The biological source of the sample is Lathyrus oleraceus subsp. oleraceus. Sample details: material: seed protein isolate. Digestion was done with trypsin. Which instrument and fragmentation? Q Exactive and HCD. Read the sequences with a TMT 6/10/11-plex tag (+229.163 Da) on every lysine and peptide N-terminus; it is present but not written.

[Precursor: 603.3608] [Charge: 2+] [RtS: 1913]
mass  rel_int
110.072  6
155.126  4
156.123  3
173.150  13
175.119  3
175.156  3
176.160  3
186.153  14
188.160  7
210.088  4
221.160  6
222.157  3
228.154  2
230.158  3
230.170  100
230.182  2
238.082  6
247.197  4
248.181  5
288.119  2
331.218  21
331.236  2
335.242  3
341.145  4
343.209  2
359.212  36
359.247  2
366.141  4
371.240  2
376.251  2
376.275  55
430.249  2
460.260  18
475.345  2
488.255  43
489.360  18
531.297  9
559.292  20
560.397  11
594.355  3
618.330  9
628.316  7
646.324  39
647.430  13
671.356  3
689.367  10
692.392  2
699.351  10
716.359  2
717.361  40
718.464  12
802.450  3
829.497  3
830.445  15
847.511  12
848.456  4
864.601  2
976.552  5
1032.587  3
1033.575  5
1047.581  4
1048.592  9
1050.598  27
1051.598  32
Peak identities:
- 376.28: y1
- 489.36: y2
- 560.40: y3
- 647.43: y4
- 718.46: y5
- 847.51: y6
- 359.21: b1
- 488.26: b2
- 559.29: b3
- 646.32: b4
- 717.36: b5
- 830.45: b6
- 359.25: y1-NH3
- 829.50: y6-H2O
- 628.32: b4-H2O
- 699.35: b5-H2O
- 331.22: a1
- 460.26: a2
- 531.30: a3
- 618.33: a4
- 689.37: a5
- 802.45: a6
- 594.36: precursor-H2O 2+
- 288.12: internal EAS
- 230.17: whole tag
Proposed peptides:
- EEASAIK - 0.99
Elemental formula: C47[13C]8H94N10[15N]2O17
Calculated mass: 1204.7069 Da
Mass error: +0.1 ppm
Share of listed intensity explained: 71%
Bonds covered: 6 of 6